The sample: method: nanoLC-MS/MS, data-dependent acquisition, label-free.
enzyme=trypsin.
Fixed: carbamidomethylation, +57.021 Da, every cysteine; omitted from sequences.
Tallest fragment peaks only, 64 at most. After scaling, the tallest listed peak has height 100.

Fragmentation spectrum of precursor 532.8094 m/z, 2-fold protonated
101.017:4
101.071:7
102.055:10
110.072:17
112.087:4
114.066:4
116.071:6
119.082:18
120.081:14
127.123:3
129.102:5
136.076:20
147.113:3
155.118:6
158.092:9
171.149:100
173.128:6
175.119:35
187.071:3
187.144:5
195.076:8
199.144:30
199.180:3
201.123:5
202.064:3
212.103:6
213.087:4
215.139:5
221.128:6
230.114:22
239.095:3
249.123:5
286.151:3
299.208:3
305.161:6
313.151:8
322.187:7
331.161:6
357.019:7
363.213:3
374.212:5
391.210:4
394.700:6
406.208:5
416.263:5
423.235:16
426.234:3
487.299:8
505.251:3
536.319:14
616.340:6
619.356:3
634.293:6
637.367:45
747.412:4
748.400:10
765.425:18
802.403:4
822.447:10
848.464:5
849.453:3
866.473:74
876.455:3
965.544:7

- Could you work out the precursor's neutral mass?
  1063.604 Da, from (m/z − 1.00728) × 2.

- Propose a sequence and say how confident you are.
  VVTQTLTFR [0.99]

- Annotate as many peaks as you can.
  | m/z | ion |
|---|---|
| 175.12 | y1 |
| 322.19 | y2 |
| 423.24 | y3 |
| 536.32 | y4 |
| 637.37 | y5 |
| 765.43 | y6 |
| 866.47 | y7 |
| 965.54 | y8 |
| 199.14 | b2 |
| 158.09 | y1-NH3 |
| 305.16 | y2-NH3 |
| 406.21 | y3-NH3 |
| 619.36 | y5-H2O |
| 747.41 | y6-H2O |
| 748.40 | y6-NH3 |
| 374.21 | y6-H2O(2+) |
| 848.46 | y7-H2O |
| 849.45 | y7-NH3 |
| 171.15 | a2 |
| 173.13 | int VT-CO |
| 187.14 | int TL-CO |
| 201.12 | int VT |
| 212.10 | int TQ-H2O |
| 215.14 | int TL |
| 221.13 | int TF-CO |
| 230.11 | int TQ |
| 249.12 | int TF |
| 313.15 | int TQT-H2O |
| 331.16 | int TQT |
| 101.07 | immonium Q |
| 112.09 | immonium R-NH3 |
| 120.08 | immonium F |

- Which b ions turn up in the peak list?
  b2.

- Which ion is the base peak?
  That peak, m/z 171.149, is a2: the first 2 residues (VV), charge 1+, minus CO.

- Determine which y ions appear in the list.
  y1, y2, y3, y4, y5, y6, y7 and y8.